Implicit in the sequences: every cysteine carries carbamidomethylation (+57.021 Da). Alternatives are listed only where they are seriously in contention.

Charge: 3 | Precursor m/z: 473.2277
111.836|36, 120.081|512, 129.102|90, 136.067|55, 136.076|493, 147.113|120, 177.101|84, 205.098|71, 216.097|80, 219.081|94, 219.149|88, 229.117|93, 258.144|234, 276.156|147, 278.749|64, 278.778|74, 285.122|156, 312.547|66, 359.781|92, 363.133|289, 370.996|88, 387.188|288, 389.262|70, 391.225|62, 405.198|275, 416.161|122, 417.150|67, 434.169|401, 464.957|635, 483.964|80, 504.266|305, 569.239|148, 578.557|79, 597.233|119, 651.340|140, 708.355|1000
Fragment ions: y1 +K = 147.113 | y2 +E = 276.156 | y3 +E = 405.198 | y4 +V = 504.266 | y5 +F = 651.340 | y6 +G = 708.355 | b2 +NT = 216.097 | b3 +M[Oxidation] = 363.133 | b4 +A = 434.169 | b5 +Y = 597.233 | y1-H2O = 129.102 | y2-H2O = 258.144 | y3-H2O = 387.188 | b4-H2O = 416.161 | a5 = 569.239 | internal GF-CO = 177.101 | internal GF = 205.098 | internal M[Oxidation]A = 219.081 | internal VE = 229.117 | imm(F) = 120.081 | imm(Y) = 136.076
Potential peptides:
* NTM[Oxidation]AYIGFVEEK - 99%
Monoisotopic mass: 1416.6595 Da
Precursor mass error: +1.2 ppm
Intensity explained: 75%
Backbone bonds with an ion: 10 of 11
Protein: PDZ and LIM domain protein 5 (PDLIM5, Q96HC4)
Residues: 451-462
Precursor neutral mass: 1416.661 Da
Stretches of unproven order: N1-T2

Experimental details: Taxon: Homo sapiens. enzyme=trypsin. Fragmentation type: HCD.